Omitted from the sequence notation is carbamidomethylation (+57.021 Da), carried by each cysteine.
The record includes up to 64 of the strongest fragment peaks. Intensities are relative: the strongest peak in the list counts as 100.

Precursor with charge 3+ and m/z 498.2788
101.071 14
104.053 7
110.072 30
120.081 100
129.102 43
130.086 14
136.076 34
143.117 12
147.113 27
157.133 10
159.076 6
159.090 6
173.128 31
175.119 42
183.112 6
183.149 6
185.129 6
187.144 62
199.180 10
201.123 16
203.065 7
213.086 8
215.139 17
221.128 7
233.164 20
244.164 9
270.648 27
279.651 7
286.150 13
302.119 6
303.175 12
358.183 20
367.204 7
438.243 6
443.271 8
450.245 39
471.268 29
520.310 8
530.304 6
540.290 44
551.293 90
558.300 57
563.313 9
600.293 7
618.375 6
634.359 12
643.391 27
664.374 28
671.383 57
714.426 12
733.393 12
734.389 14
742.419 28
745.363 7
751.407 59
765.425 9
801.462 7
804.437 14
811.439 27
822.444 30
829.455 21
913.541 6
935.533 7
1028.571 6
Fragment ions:
mz,ion
175.119,y1 +R
303.175,y2 +Q
450.245,y3 +F
551.293,y4 +T
664.374,y5 +L
751.407,y6 +S
822.444,y7 +A
935.533,y8 +L
358.183,b3 +RSN
471.268,b4 +L
558.300,b5 +S
279.651,b5²⁺
671.383,b6 +L
742.419,b7 +A
829.455,b8 +S
286.150,y2-NH3
733.393,y6-H2O
734.389,y6-NH3
367.204,y6-H2O²⁺
804.437,y7-H2O
540.290,b5-H2O
270.648,b5-H2O²⁺
811.439,b8-H2O
443.271,a4
530.304,a5
643.391,a6
714.426,a7
157.133,int(LA-CO)
159.076,int(AS)
173.128,int(LS-CO)
183.112,int(LS-H2O)
185.129,int(LA)
187.144,int(LT-CO)
201.123,int(LS)
215.139,int(LT)
101.071,imm(Q)
120.081,imm(F)
Ranking: {"RSNLSLASLTFQR": "99%"}
Chemical formula: C64H109N21O20
Calculated mass: 1491.8158 Da
Error: -0.8 ppm
Intensity explained: 75%
Bonds covered: 10 of 12
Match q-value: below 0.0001
Source protein: Myc target protein 1 (Myct1, Q8R411)
Residues: 86-98
Species: Mus musculus
Observed mass: 1491.815 Da
Residues the ladder does not order: R1-N3

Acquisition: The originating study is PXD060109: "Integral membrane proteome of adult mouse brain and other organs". Taxonomy: Mus musculus. Sample details: genotype: wild type; material: lung; extract: integral membrane fraction (carbonate-extracted); time: adult. The protease here was trypsin.